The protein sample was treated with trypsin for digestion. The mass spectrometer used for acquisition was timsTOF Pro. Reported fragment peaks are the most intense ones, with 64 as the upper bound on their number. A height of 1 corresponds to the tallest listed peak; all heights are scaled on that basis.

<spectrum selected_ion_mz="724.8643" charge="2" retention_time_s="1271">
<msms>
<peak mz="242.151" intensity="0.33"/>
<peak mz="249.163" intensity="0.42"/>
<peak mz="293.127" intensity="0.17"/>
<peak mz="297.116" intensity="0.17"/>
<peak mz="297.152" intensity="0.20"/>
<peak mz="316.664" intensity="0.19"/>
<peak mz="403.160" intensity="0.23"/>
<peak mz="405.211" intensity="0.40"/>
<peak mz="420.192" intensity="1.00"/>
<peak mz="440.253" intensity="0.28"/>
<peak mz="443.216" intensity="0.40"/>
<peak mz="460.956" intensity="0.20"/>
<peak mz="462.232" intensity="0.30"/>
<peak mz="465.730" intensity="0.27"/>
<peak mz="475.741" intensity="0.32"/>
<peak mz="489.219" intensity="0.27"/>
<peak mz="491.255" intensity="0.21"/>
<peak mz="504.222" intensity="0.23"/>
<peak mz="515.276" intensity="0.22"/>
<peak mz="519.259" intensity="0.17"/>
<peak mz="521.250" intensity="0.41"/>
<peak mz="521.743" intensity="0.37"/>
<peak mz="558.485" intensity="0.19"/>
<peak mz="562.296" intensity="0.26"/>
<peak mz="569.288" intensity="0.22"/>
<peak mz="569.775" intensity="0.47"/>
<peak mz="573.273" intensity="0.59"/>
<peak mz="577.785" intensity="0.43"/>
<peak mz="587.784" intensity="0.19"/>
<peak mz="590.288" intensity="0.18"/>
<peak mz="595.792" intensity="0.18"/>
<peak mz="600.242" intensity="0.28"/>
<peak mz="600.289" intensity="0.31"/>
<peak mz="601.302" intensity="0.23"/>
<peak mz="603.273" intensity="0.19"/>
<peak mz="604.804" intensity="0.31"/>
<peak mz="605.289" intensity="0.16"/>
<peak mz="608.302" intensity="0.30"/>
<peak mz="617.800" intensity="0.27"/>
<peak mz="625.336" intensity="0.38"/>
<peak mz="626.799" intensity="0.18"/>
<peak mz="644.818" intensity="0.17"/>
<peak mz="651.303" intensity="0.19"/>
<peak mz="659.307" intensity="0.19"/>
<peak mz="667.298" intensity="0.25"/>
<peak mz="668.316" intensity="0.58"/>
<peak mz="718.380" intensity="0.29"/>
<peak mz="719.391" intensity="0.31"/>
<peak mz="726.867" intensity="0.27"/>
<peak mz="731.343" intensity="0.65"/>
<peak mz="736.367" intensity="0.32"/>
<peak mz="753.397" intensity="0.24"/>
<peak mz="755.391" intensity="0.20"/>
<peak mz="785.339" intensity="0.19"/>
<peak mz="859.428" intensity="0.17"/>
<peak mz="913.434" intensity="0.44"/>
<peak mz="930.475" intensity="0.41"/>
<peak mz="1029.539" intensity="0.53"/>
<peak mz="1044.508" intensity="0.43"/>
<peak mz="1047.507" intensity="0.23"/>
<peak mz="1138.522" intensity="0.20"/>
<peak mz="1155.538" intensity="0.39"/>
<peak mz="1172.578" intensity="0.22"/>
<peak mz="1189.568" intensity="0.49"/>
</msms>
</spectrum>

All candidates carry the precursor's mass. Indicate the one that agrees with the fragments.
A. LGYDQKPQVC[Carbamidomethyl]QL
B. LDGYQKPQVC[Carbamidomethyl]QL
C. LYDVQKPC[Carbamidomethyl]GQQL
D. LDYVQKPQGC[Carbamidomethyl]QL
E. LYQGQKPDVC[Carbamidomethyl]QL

(E)

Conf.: 99%
Explained peaks: 249.163 is a(2) | 403.160 is y(3)-NH3 | 405.211 is b(3) | 420.192 is y(3) | 462.232 is b(4) | 465.730 is b(8)²⁺ | 515.276 is b(9)²⁺ | 519.259 is y(4) | 562.296 is a(5) | 573.273 is b(5)-NH3 | 577.785 is y(10)-H2O²⁺ | 590.288 is b(5) | 600.242 is internal-PDVC[Carbamidomethyl]Q | 659.307 is b(11)²⁺ | 668.316 is y(11)²⁺ | 718.380 is b(6) | 731.343 is y(6) | 859.428 is y(7) | 913.434 is b(8)-NH3 | 930.475 is b(8) | 1029.539 is b(9) | 1044.508 is y(9) | 1155.538 is y(10)-NH3 | 1172.578 is y(10) | 1189.568 is b(10)